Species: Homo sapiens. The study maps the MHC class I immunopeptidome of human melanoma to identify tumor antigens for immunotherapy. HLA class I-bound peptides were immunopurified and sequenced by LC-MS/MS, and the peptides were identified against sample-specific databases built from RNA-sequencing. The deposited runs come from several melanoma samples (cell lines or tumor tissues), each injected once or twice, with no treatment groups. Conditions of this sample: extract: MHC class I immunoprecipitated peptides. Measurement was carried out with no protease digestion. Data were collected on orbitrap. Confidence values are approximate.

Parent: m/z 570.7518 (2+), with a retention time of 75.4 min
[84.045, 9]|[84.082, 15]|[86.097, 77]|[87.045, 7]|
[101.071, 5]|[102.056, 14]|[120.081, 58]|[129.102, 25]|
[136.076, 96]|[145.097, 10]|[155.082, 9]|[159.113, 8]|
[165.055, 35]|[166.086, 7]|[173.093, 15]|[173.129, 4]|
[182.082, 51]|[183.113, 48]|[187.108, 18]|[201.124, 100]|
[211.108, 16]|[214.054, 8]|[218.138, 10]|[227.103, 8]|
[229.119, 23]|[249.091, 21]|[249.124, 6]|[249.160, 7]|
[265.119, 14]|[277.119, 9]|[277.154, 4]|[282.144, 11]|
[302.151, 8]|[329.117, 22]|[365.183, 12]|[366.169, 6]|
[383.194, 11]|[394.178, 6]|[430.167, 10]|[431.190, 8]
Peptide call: EVATFYTM(+15.99)Y
Estimated confidence: 0.99
Modified residues: oxidation on M8 | Molecular formula: C53H73N9O17S | Theoretical neutral mass: 1139.4845 Da | Error: +4.0 ppm | Bond coverage: 4 of 8 | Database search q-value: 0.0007 | Protein match: NADH dehydrogenase [ubiquinone] flavoprotein 2, mitochondrial (NDUFV2, P19404) | Location: 114-122 | Observed mass: 1139.489 Da | Stretches of unproven order: E1-V2, A3-Y6
Fragment ions:
[84.045, 9] "imm. E-H2O"|[84.082, 15] "?"|[86.097, 77] "?"|[87.045, 7] "?"|
[101.071, 5] "?"|[102.056, 14] "a1"|[120.081, 58] "imm. F"|[129.102, 25] "?"|
[136.076, 96] "imm. Y"|[145.097, 10] "internal AT-CO"|[155.082, 9] "internal AT-H2O"|[159.113, 8] "?"|
[165.055, 35] "?"|[166.086, 7] "?"|[173.093, 15] "internal AT"|[173.129, 4] "?"|
[182.082, 51] "y1"|[183.113, 48] "?"|[187.108, 18] "?"|[201.124, 100] "a2"|
[211.108, 16] "b2-H2O"|[214.054, 8] "?"|[218.138, 10] "?"|[227.103, 8] "?"|
[229.119, 23] "b2"|[249.091, 21] "internal TM(+15.99)"|[249.124, 6] "internal TF"|[249.160, 7] "?"|
[265.119, 14] "y2-CH4SO"|[277.119, 9] "?"|[277.154, 4] "?"|[282.144, 11] "b3-H2O"|
[302.151, 8] "?"|[329.117, 22] "y2"|[365.183, 12] "?"|[366.169, 6] "y3-CH4SO"|
[383.194, 11] "b4-H2O"|[394.178, 6] "?"|[430.167, 10] "y3"|[431.190, 8] "?"